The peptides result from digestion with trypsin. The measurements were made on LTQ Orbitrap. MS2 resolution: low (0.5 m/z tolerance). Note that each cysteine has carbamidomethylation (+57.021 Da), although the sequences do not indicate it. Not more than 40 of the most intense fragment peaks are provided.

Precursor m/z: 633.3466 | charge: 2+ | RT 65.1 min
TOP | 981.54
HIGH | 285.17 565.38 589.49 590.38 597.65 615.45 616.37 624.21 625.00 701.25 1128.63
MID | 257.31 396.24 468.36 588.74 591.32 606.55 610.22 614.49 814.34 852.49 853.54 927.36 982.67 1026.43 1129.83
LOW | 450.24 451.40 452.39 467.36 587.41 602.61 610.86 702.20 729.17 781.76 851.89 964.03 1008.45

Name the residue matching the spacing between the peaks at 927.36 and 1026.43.
The gap equals 99.07 and corresponds to valine (V), which has a residue mass of 99.07.

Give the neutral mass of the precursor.
1264.679 Da [(m/z − 1.00728) × 2].

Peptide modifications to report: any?
Yes, it is modified: a heavy SILAC label on K11.

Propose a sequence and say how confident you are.
HFEATDILVSK(+6) (prob. 99%)

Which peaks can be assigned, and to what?
285.17 b2+ | 396.24 b3-H2O+ | 452.39 y4+ | 565.38 y5+ | 624.21 prec-H2O++ | 701.25 b6+ | 702.20 b6+ isotope | 814.34 b7+ | 852.49 y8+ | 853.54 y8+ isotope | 927.36 b8+ | 981.54 y9+ | 982.67 y9+ isotope | 1008.45 b9-H2O+ | 1026.43 b9+ | 1128.63 y10+

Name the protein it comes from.
Eukaryotic translation initiation factor 5B (Eif5b, Q05D44), residues 1171 to 1181.

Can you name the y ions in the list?
y4, y5, y8, y9 and y10.